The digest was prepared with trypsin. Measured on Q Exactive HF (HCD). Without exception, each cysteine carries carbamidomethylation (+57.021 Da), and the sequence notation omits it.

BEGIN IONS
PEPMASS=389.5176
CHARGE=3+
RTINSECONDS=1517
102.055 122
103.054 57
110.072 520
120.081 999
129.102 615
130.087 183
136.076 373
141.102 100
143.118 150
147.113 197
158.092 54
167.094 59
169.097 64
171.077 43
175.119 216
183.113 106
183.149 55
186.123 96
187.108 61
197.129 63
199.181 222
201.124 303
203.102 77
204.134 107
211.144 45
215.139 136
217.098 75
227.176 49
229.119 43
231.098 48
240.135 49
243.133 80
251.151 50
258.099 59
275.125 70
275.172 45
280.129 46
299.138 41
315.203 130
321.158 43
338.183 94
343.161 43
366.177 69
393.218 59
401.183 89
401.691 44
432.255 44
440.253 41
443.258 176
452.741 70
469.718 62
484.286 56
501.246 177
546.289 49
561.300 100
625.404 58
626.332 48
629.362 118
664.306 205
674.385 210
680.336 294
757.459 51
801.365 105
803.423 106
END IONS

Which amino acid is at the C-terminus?
That is arginine (R).

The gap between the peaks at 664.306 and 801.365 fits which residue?
Spacing 137.059 -> histidine (H), residue mass 137.059.

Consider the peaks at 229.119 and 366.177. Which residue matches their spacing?
They sit 137.058 apart, and that matches histidine (H) (residue mass 137.059).

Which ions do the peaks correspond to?
175.119	y1
338.183	y2
501.246	y3
664.306	y4
801.365	y5
401.183	y5++
469.718	y6++
229.119	b2
366.177	b3
158.092	y1-NH3
321.158	y2-NH3
201.124	a2
110.072	immonium H
136.076	immonium Y

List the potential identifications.
#1 DLHHYYYR: 0.99